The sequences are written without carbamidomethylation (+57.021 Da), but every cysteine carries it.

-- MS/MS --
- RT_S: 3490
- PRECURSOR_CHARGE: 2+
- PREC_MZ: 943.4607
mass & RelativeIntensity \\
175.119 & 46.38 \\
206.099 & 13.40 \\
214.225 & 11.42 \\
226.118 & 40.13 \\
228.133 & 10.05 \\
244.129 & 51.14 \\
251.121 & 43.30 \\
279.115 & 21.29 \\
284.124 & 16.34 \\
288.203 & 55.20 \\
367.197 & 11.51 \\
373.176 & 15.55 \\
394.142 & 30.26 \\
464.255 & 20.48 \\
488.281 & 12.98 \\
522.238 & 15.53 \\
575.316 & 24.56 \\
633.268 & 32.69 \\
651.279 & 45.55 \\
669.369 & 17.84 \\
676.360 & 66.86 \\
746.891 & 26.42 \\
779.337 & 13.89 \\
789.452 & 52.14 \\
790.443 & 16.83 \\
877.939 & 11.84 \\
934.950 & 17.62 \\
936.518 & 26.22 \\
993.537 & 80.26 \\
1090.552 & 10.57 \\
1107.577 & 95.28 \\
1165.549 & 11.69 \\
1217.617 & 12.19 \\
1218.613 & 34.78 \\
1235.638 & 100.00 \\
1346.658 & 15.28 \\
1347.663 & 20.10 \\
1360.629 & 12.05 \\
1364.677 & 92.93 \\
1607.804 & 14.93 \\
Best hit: MFDKEQNGFITSAELR
Certainty: near certain
Theoretical neutral mass: 1884.9040 Da; Error: +1.5 ppm; Explained intensity: 84%; Bond coverage: 14 of 15; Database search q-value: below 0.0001; Protein match: EF-hand domain-containing protein (DPMN_078217, A0A9D4BQB1); Taxon: Dreissena polymorpha; Precursor neutral mass: 1884.907 Da; Residues whose order the peaks leave open: A13-E14
Fragment matches: 175.119 (y1), 244.129 (int DK), 251.121 (a2), 279.115 (b2), 288.203 (y2), 394.142 (b3), 488.281 (y4), 522.238 (b4), 575.316 (y5), 633.268 (b5-H2O), 651.279 (b5), 676.360 (y6), 746.891 (y13++), 779.337 (b6), 789.452 (y7), 877.939 (y15++), 934.950 (precursor-NH3++), 936.518 (y8), 993.537 (y9), 1090.552 (y10-NH3), 1107.577 (y10), 1217.617 (y11-H2O), 1218.613 (y11-NH3), 1235.638 (y11), 1346.658 (y12-H2O), 1347.663 (y12-NH3), 1364.677 (y12), 1607.804 (y14)

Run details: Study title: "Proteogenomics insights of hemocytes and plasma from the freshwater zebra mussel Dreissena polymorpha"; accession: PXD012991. Species: Dreissena polymorpha. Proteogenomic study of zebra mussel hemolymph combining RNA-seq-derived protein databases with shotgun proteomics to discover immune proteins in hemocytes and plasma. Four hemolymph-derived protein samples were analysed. The digesting enzyme was trypsin. The experiment used Q Exactive as its mass spectrometer.